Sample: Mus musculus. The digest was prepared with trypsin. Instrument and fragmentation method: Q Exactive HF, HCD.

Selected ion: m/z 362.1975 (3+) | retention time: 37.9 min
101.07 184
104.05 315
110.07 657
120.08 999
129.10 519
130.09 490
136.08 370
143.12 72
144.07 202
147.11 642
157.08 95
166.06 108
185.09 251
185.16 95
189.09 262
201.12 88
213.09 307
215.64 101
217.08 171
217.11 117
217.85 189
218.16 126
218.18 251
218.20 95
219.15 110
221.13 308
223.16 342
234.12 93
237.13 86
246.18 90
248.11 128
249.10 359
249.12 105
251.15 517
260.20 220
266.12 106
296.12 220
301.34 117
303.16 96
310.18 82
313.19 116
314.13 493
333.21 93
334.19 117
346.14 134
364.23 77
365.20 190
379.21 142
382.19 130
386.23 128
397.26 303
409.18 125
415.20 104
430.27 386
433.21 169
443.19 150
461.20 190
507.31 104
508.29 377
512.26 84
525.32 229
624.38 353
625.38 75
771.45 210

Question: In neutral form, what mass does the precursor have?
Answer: 1083.571 Da = 3 × (m/z − 1.00728).

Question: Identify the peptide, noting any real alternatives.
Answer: PDTFVQHIK
Est. probability: 0.99

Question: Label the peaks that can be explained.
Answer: Imm-Q (101.07), Imm-H (110.07), Imm-F (120.08), y1-H2O (129.10), y1-NH3 (130.09), y1 (147.11), a2 (185.09), DT-CO internal (189.09), b2 (213.09), DT internal (217.08), TF-CO internal (221.13), HI-CO internal (223.16), TF internal (249.12), HI internal (251.15), y2 (260.20), QH internal (266.12), b3-H2O (296.12), b3 (314.13), VQH internal (365.20), QHI internal (379.21), y6^2+ (386.23), y3 (397.26), a4 (433.21), b4-H2O (443.19), b4 (461.20), y4-H2O (507.31), y4-NH3 (508.29), FVQH internal (512.26), y4 (525.32), y5 (624.38), y6 (771.45)